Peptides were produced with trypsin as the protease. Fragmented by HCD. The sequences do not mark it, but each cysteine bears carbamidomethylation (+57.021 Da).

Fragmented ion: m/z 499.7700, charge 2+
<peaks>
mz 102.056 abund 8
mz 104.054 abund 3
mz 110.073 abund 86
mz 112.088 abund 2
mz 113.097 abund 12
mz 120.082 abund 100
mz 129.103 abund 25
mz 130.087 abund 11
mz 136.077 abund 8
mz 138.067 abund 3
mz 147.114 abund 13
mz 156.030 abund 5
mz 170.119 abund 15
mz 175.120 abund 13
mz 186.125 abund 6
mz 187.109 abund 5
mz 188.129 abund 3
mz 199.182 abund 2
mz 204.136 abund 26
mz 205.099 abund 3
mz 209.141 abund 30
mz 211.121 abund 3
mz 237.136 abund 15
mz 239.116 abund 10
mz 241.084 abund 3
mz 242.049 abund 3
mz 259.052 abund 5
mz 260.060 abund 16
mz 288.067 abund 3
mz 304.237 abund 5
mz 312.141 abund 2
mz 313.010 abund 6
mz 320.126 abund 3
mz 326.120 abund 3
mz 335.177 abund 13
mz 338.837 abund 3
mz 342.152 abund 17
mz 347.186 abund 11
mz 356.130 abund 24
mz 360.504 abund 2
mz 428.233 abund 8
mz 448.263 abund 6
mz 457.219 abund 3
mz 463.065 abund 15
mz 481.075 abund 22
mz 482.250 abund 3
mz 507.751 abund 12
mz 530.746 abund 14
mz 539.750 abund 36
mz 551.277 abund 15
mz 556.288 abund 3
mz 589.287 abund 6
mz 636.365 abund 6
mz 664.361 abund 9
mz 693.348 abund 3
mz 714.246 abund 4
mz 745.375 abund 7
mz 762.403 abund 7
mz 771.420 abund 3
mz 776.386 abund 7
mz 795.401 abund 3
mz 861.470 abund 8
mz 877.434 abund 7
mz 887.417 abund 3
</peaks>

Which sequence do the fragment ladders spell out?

Precursor record: m/z 499.7700 | charge 2+ | neutral mass 997.525 Da.

Stepping through the y ions from the C-terminus, beginning from water plus a proton (19.018):
y1 147.114: +128.096 = K
y2 204.136: +57.022 = G
y3 335.177: +131.041 = M
y4 448.263: +113.086 = L/I
y6 762.403: +314.140 = a gap, perhaps Q + W
y7 861.470: +99.067 = V
From the last y ion to the whole peptide (MH+): 137.06 = H

b series, read from the N-terminus, beginning at a proton (1.007):
b2 237.136: +236.129 = a gap, perhaps H + V
b4 551.277: +314.141 = a gap, perhaps Q + W
b5 664.361: +113.084 = L/I
b6 795.401: +131.040 = M
Remaining mass between the last b ion and MH+ - H2O: 185.12 = a gap, perhaps G + K

Together the steps give HV<gap 314.141>LMGK, with each open stretch written as its mass. Any L could be I.

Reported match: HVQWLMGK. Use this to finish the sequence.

314.141 = QW (calculated 314.138)
Whole peptide: calculated 997.517 Da, measured 997.525.

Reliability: high
Marked peaks:
104.054: M immonium
110.073: H immonium
129.103: y1-H2O
130.087: y1-NH3
147.114: y1
186.125: y2-H2O
187.109: y2-NH3
204.136: y2
209.141: a2
237.136: b2
335.177: y3
347.186: b3-H2O
428.233: int. QWL
448.263: y4
551.277: b4
636.365: a5
664.361: b5
745.375: y6-NH3
762.403: y6
795.401: b6
861.470: y7